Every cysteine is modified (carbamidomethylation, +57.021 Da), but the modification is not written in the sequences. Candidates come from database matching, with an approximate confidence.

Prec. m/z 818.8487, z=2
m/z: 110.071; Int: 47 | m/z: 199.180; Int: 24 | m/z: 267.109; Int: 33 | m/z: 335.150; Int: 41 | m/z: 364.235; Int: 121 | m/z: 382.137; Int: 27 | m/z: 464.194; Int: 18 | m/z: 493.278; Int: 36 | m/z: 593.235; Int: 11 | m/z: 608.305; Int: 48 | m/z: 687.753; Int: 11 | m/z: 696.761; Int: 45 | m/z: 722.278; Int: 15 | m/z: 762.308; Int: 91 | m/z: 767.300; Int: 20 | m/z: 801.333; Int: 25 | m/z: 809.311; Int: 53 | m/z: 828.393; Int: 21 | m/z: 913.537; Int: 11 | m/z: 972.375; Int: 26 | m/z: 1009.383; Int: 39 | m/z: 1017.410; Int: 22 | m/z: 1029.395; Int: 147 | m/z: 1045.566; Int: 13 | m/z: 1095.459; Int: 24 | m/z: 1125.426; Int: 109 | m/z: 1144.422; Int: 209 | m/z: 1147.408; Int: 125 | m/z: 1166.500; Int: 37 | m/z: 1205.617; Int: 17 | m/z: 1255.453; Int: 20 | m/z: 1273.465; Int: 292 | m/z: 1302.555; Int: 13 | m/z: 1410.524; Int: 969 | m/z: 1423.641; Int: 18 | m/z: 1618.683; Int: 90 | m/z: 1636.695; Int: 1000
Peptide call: IIHEDGYSEEECR
Chance of being right: 99%
Modified residues: only the fixed ones | Formula: C67H101N19O27S | Monoisotopic mass: 1635.6835 Da | Intensity explained: 85% | Bonds covered: 11 of 12 | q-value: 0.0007 | Source protein: Guanine nucleotide-binding protein G(i) subunit alpha-2 (GNAI2, P04899) | Organism: Homo sapiens | Order not fixed by the main ion series: C12-R13
Fragment matches: 110.071 immonium H, 199.180 a2+, 267.109 internal HE, 335.150 y2+, 364.235 b3+, 382.137 internal HED, 464.194 y3+, 493.278 b4+, 593.235 y4+, 608.305 b5+, 696.761 y11-H2O++, 722.278 y5+, 762.308 y12++, 809.311 y6+, 828.393 b7+, 972.375 y7+, 1029.395 y8+, 1144.422 y9+, 1255.453 y10-H2O+, 1273.465 y10+, 1302.555 b11+, 1410.524 y11+, 1636.695 precursor+

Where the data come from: The analysed material came from Homo sapiens. Experimental condition: strain: Jurkat T cells with heavy-labelled Raji B cells; material: PD-1-OST affinity-purified complexes from cell lysate; extract: Strep-Tactin affinity purification. Digestion of the proteins employed trypsin. Instrument: Orbitrap Fusion Lumos. Multiply charged fragments may be listed at their singly charged m/z, since the data were charge-deconvoluted.